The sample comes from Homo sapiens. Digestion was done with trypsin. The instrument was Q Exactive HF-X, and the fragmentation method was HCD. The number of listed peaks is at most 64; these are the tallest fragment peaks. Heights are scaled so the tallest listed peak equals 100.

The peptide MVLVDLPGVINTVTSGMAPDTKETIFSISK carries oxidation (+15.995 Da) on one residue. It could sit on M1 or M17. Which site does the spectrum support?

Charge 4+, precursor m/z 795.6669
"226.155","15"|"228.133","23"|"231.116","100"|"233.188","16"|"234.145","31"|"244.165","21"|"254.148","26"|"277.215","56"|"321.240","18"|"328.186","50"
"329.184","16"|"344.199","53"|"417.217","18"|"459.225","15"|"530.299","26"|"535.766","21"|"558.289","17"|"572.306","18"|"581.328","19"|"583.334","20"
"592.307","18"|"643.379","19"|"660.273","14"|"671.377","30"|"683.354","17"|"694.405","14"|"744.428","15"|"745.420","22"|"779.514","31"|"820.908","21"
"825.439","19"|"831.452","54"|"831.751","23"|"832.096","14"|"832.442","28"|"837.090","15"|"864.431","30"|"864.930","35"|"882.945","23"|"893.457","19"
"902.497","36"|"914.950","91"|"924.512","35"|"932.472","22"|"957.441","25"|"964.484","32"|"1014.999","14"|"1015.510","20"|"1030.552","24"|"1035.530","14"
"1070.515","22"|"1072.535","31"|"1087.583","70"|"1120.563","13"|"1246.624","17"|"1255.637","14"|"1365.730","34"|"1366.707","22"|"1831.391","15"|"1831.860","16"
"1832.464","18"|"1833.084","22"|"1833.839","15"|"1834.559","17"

The modification lies on M17, hence MVLVDLPGVINTVTSGM[Oxidation]APDTKETIFSISK. When tested against b2 at 231.116, b3 at 344.199 and y17 2+ at 914.950, the placement at M17 holds and the placement at M1 does not.

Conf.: 0.99
Peak assignments: {"y2": 234.145, "y5": 581.328, "y6": 694.405, "y12": 1365.730, "y12 2+": 683.354, "y15 2+": 820.908, "y16 2+": 864.431, "y17 2+": 914.950, "y18 2+": 964.484, "y19 2+": 1014.999, "y24 3+": 837.090, "b2": 231.116, "b3": 344.199, "b5": 558.289, "b6": 671.377, "b8": 825.439, "b9": 924.512, "y17-CH4SO 2+": 882.945, "y24-NH3 2+": 1246.624, "a6": 643.379, "internal PGV": 254.148, "internal LVD": 328.186, "y16 2+ M+1": 864.930}
Likely co-fragmented peptide: NAQM[Oxidation]AQSPILLLGGAASTLLQNR/3 at m/z 795.10, with y3 417.217, y4 530.299, b6 660.273, y6 744.428, y8 902.497, b9 957.441, y11 1087.583